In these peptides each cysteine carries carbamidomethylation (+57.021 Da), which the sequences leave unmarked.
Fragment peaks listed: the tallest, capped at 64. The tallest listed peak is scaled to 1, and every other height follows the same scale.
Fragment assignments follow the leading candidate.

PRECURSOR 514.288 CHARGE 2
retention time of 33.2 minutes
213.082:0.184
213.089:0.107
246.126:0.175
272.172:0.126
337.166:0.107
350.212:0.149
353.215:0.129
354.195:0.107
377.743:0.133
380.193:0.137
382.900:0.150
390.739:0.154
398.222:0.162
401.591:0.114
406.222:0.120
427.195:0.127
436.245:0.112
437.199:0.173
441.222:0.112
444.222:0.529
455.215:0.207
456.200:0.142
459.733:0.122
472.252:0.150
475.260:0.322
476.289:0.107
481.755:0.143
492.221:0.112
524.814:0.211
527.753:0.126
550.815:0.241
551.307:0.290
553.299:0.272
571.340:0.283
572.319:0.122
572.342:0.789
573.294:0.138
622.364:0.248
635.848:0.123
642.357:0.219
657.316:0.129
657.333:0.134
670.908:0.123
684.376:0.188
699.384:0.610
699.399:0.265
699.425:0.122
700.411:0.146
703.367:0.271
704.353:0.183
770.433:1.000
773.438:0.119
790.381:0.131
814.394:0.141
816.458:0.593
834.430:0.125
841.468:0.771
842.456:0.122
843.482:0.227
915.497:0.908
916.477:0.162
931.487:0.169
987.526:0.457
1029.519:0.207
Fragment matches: {"y2 +PR": 272.172, "y4 +IW": 571.340, "y5 +Q": 699.399, "y6 +A": 770.433, "y7 +A": 841.468, "y3-NH3": 441.222, "b6-NH3": 553.299}
Ranking:
#1 SVAAQIWPR [high, 99%]
Cleavages seen: 5 of 8 | Protein: ADP-L-glycero-D-manno-heptose-6-epimerase (hldD, A0A0H3C831) | Order taken from the database: S1-V2, I6-W7, P8-R9

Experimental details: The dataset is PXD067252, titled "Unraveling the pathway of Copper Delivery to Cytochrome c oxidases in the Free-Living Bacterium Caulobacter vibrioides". Biological source: Caulobacter vibrioides NA1000. Conditions of this sample: strain: NA1000; material: whole cells. The enzyme used for digestion was trypsin. Measured on timsTOF Pro.